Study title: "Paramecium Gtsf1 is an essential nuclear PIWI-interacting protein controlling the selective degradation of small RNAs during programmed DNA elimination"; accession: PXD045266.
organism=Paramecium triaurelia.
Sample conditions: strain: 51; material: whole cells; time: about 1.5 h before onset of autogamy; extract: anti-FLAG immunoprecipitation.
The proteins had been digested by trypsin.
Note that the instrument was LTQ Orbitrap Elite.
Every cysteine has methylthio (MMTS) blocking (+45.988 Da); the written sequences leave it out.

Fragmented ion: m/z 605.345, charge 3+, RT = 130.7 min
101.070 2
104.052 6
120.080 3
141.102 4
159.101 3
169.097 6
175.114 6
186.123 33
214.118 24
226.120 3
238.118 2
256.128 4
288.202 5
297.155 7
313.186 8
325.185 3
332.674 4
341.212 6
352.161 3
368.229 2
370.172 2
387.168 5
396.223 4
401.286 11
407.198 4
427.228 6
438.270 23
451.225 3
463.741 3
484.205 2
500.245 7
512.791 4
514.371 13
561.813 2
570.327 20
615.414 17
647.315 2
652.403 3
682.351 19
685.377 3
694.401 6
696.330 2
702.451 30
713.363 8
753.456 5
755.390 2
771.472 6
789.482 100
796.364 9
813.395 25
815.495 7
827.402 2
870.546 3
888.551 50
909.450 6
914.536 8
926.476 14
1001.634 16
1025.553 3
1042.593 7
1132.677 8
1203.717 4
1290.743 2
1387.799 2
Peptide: NVVNPSAMLVSSTLLLR, probability 99%
Modified residues: none; Molecular formula: C79H140N22O24S; Monoisotopic mass: 1813.0132 Da; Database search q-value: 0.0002; Observed mass: 1813.013 Da; Residues the ladder does not order: N1-V2, L16-R17
Peaks accounted for: y2 (288.202), y3 (401.286), y4 (514.371), y5 (615.414), y6 (702.451), y7 (789.482), y8 (888.551), y9 (1001.634), y10 (1132.677), y11 (1203.717), y12 (1290.743), y13 (1387.799), y13++ (694.401), b2 (214.118), b3 (313.186), b4 (427.228), b7 (682.351), b8 (813.395), b9 (926.476), b10 (1025.553), y7-H2O (771.472), y8-H2O (870.546), b8-NH3 (796.364), b9-NH3 (909.450), a2 (186.123), internal PSA-H2O (238.118), internal PSA (256.128), internal NPSA (370.172), internal PSAM (387.168), imm M (104.052)